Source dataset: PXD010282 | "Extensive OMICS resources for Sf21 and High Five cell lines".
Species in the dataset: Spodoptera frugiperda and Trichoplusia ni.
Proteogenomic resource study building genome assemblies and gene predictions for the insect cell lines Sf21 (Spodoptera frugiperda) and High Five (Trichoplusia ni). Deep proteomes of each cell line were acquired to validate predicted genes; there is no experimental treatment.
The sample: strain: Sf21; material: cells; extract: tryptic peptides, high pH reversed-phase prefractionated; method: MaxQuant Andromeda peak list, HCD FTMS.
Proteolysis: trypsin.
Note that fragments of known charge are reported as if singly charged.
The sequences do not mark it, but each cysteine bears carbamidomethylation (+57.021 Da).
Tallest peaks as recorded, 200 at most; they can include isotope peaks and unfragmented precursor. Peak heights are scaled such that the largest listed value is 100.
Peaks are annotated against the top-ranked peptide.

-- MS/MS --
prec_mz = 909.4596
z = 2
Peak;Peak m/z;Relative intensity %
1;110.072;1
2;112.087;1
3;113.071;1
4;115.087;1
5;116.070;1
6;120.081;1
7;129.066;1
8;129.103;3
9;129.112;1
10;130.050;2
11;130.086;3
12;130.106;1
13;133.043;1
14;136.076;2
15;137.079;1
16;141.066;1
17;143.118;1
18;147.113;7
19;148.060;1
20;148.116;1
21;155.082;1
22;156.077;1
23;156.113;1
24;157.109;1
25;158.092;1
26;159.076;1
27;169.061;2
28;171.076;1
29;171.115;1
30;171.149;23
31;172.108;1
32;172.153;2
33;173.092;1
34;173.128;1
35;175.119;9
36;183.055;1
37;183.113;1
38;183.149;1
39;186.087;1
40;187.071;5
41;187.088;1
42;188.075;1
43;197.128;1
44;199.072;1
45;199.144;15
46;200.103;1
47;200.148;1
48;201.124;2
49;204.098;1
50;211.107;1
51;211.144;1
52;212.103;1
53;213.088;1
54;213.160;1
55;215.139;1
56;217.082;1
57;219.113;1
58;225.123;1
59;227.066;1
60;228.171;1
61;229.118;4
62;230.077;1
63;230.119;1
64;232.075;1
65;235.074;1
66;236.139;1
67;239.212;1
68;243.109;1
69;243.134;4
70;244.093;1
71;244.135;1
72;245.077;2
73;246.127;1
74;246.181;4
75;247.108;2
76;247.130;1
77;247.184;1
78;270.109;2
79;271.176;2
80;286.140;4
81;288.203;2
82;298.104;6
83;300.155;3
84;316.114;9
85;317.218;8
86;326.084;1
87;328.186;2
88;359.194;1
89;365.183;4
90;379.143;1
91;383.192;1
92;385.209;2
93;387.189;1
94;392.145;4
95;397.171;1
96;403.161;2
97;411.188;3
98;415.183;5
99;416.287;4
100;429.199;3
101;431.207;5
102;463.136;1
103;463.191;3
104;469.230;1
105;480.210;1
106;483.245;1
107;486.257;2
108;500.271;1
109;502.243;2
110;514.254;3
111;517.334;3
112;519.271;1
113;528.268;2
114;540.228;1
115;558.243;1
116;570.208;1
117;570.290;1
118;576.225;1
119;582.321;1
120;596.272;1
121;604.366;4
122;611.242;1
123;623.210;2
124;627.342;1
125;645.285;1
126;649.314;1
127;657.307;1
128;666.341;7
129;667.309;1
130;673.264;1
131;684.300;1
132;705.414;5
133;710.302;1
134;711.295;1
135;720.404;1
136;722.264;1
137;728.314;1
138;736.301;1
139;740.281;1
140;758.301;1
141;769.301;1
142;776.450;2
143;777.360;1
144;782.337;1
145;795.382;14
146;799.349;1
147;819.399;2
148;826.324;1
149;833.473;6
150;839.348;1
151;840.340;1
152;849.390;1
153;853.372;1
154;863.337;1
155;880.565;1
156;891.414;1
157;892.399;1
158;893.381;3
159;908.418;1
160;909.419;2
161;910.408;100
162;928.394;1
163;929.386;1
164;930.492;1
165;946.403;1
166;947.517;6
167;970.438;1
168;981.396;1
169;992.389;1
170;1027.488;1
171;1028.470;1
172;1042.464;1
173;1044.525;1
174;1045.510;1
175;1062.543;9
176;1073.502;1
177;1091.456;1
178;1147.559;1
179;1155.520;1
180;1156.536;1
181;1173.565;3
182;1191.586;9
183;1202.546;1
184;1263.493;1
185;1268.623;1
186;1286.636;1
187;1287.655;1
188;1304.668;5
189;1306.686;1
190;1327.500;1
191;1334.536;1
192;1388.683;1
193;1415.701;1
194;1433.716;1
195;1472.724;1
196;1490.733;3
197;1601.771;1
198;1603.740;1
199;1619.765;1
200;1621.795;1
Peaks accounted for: 171.149 a2, 199.144 b2, 316.114 int(EGE), 1191.586 y12, 1062.543 y11, 317.218 y3, 147.113 y1, 298.104 int(EGE-H2O), 833.473 y9, 947.517 y10, 1304.668 y13, 705.414 y7, 187.071 int(EG), 415.183 int(VEGE), 604.366 y6, 229.118 int(VE), 243.134 int(EL), 286.140 int(VEG), 416.287 y4, 246.181 y2, 130.086 y1-NH3, 1490.733 y15, 300.155 int(GEL), 517.334 y5, 1173.565 y12-H2O, 514.254 b5, 129.103 y1-H2O, 429.199 int(EGEL), 169.061 int(EG-H2O), 328.186 b3, 245.077 int(ED), 385.209 b4, 201.124 int(TV), 776.450 y8, 486.257 a5, 172.153 a2 13C, 215.139 int(EL-CO), 1619.765 y16, 1045.510 y11-NH3, 200.148 b2 13C, 359.194 int(STVA), 1601.771 y16-H2O, 159.076 int(EG-CO), 1433.716 y14, 1472.724 y15-H2O, 225.123 int(EL-H2O), 228.171 y2-H2O, 183.113 int(TV-H2O), 217.082 int(ED-CO), 243.109 int(NGA), 129.066 int(GA), 930.492 y10-NH3, 244.135 int(EL) 13C, 230.119 int(VE) 13C, 1287.655 y13-NH3, 230.077 int(DN), 1044.525 y11-H2O, 148.116 y1 13C, 247.184 y2 13C, 211.107 int(VE-H2O), 155.082 int(AT-H2O), 173.092 int(AT), 227.066 int(ED-H2O), 188.075 int(EG) 13C, 173.128 int(TV-CO), 1042.464 b10, 1415.701 y14-H2O
Call: VVEGELEDNGATSTVAVK [99%]
Elemental formula: C76H128N20O31
Monoisotopic mass: 1816.9054 Da
Intensity explained: 46%
Bonds covered: 16 of 17
From protein: Uncharacterized protein LOC118281779 isoform X1 (LOC118281779, A0A9R0E878)
Organism: Spodoptera frugiperda
Neutral mass: 1816.905 Da